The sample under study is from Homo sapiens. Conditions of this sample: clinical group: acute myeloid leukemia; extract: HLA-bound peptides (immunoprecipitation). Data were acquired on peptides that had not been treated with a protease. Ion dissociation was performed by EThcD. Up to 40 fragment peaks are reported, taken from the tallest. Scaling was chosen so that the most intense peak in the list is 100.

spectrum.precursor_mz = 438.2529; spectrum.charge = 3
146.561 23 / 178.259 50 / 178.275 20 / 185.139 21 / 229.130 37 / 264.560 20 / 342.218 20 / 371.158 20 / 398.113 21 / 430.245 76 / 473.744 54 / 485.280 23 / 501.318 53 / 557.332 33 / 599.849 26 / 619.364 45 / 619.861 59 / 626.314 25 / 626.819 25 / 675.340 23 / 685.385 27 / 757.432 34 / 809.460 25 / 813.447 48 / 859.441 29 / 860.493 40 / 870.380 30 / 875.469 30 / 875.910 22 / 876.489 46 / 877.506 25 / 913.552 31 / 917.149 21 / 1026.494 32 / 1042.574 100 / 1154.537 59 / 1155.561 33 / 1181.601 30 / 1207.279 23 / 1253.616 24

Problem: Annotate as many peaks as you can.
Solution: 557.332 = z4; 685.385 = z5; 813.447 = z6; 485.280 = z7^2+; 501.318 = c4; 757.432 = c6; 1042.574 = c8; 599.849 = c9^2+

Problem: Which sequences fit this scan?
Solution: EVVRQQRERL, 99%

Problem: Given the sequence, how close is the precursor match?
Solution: The calculated m/z is 438.2530, so the error is -0.2 ppm.

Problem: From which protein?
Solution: Dynactin subunit 1 (DCTN1, Q14203), residues 403 to 412.